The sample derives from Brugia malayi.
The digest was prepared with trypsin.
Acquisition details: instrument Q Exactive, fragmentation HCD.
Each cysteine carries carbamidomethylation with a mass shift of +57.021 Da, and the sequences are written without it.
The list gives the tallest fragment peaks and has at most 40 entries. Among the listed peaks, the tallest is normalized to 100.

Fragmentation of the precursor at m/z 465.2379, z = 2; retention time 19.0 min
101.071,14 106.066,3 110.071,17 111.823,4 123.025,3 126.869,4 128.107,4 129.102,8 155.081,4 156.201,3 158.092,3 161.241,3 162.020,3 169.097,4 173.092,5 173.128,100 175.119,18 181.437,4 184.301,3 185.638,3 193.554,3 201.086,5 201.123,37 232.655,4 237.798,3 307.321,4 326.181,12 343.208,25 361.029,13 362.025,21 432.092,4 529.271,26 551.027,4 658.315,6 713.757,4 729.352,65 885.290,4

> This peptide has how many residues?
9 residues in total.

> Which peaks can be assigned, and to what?
158.09 = y(1)-NH3; 169.10 = internal PA; 173.09 = internal AE-CO; 173.13 = a(2); 175.12 = y(1); 201.09 = internal AE; 201.12 = b(2); 326.18 = y(3)-NH3; 343.21 = y(3); 529.27 = y(5); 658.32 = y(6); 729.35 = y(7)

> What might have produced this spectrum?
TVAEGEPAR
Confidence in the match: almost certain, 99%

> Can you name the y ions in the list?
y1, y3, y5, y6 and y7.

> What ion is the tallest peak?
m/z 173.128 is assigned as a(2), that is, the first 2 residues (TV), charge 1+, minus CO.